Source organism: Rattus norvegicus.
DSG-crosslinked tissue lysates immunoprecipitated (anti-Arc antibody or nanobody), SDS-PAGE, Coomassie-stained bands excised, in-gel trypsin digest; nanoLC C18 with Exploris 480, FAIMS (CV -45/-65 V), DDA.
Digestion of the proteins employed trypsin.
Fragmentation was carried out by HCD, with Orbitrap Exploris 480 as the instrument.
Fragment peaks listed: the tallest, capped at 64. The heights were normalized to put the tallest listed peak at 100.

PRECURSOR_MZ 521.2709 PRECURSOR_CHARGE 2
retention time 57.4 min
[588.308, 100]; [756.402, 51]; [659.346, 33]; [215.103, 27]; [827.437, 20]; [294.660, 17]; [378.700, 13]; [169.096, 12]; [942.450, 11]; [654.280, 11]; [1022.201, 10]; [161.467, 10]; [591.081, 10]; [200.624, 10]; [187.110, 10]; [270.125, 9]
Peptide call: VDAPAPSAASR
Assignment confidence: 99%
PTMs: none
Theoretical neutral mass: 1040.5251 Da
Matched intensity: 83%
Bond coverage: 5 of 10
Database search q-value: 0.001
Source protein: Synapsin-2 (Syn2, Q63537)
Protein positions: 102-112
Termini: one end was not made by the enzyme
Stretches of unproven order: P6-R11
Peak annotations:
| m/z | ion |
|---|---|
| 169.096 | int(AP) |
| 187.110 | a2 |
| 215.103 | b2 |
| 294.660 | y6(2+) |
| 378.700 | y8(2+) |
| 588.308 | y6 |
| 659.346 | y7 |
| 756.402 | y8 |
| 827.437 | y9 |
| 942.450 | y10 |